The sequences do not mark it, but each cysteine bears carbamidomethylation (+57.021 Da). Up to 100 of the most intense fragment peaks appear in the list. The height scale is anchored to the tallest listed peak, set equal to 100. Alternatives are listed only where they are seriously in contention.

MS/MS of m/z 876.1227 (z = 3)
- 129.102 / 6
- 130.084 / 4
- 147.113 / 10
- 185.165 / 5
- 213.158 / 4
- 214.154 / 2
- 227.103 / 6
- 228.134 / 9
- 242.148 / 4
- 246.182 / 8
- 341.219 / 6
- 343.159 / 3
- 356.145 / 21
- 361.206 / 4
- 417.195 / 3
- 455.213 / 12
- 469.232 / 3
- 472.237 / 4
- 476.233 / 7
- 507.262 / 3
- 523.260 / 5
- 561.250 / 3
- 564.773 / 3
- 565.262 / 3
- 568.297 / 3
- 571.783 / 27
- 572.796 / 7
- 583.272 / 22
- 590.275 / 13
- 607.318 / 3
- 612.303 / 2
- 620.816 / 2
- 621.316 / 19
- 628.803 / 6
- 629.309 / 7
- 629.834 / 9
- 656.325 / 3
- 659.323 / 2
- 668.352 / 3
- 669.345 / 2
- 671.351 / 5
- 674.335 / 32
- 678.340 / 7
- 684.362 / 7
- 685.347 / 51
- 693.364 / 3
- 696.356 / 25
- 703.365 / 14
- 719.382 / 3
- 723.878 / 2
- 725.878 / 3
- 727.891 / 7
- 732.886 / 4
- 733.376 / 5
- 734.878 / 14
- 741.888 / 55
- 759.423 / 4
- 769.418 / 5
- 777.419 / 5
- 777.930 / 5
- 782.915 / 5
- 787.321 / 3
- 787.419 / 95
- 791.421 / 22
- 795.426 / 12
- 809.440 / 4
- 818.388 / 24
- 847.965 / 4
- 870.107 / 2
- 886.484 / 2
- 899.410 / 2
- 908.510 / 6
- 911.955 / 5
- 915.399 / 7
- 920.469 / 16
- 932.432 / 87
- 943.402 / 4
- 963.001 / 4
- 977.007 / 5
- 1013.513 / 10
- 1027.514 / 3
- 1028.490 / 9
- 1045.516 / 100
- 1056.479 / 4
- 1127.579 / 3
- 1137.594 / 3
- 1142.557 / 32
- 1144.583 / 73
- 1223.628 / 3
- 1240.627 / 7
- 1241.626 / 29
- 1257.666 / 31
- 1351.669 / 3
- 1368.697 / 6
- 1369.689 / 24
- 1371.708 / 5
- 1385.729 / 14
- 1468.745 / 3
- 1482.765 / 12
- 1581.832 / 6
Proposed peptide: KESTDILPEEVQLVLNDLNDDVK - high
PTMs: none
Calculated monoisotopic mass: 2625.3385 Da
Precursor mass error: +3.0 ppm
Matched intensity: 87%
Bonds covered: 17 of 22
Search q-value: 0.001
Protein: Pre-mRNA-splicing factor cwf28 (cwf28, O43031)
Location: 129-151
Precursor neutral mass: 2625.346 Da
Residues the ladder does not order: K1-D5, P8-E9
Ion assignments: 147.113 -> y1; 246.182 -> y2; 361.206 -> y3; 476.233 -> y4; 590.275 -> y5; 703.365 -> y6; 818.388 -> y7; 932.432 -> y8; 1045.516 -> y9; 523.260 -> y9 2+; 1144.583 -> y10; 572.796 -> y10 2+; 1257.666 -> y11; 1385.729 -> y12; 693.364 -> y12 2+; 920.469 -> y16 2+; 977.007 -> y17 2+; 561.250 -> b5; 674.335 -> b6; 787.419 -> b7; 1013.513 -> b9; 507.262 -> b9 2+; 1142.557 -> b10; 571.783 -> b10 2+; 1241.626 -> b11; 621.316 -> b11 2+; 1369.689 -> b12; 685.347 -> b12 2+; 1482.765 -> b13; 741.888 -> b13 2+; 1581.832 -> b14; 791.421 -> b14 2+; 847.965 -> b15 2+; 1240.627 -> b22 2+; 129.102 -> y1-H2O; 130.084 -> y1-NH3; 915.399 -> y8-NH3; 1027.514 -> y9-H2O; 1028.490 -> y9-NH3; 1368.697 -> y12-NH3; 684.362 -> y12-H2O 2+; 911.955 -> y16-NH3 2+; 656.325 -> b6-H2O; 1223.628 -> b11-H2O; 612.303 -> b11-H2O 2+; 1351.669 -> b12-H2O; 732.886 -> b13-H2O 2+; 733.376 -> b13-NH3 2+; 782.915 -> b14-NH3 2+; 759.423 -> a7; 870.107 -> prec-H2O 3+; 185.165 -> LV-CO internal; 213.158 -> LV internal; 214.154 -> QL-CO internal; 227.103 -> PE internal; 228.134 -> VQ internal; 242.148 -> QL internal; 341.219 -> VQL internal; 343.159 -> LND internal; 356.145 -> PEE internal; 417.195 -> STDI internal; 455.213 -> PEEV internal; 469.232 -> LPEE internal; 583.272 -> PEEVQ internal; 696.356 -> PEEVQL internal

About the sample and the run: Sample from Schizosaccharomyces pombe. Tandem affinity purification of Cwf28-TAP complexes; DTT reduction, iodoacetamide alkylation, overnight trypsin digestion, C18 microtip cleanup; nanoLC C18 60-min gradient on Orbitrap Elite, DDA Top15 HCD; technical duplicates; MaxQuant iBAQ. Recorded for this sample: strain: h- cwf28-TAP::KanMX4; genotype: Cwf28 C-terminally TAP-tagged; material: tandem affinity purification eluate from cells; treatment: bait: Cwf28-TAP; medium: YE + 5S, 32 °C; extract: tandem affinity purification, tryptic digest. Proteins were digested with trypsin. The measurements used LTQ Orbitrap Elite as the mass spectrometer and HCD for fragmentation.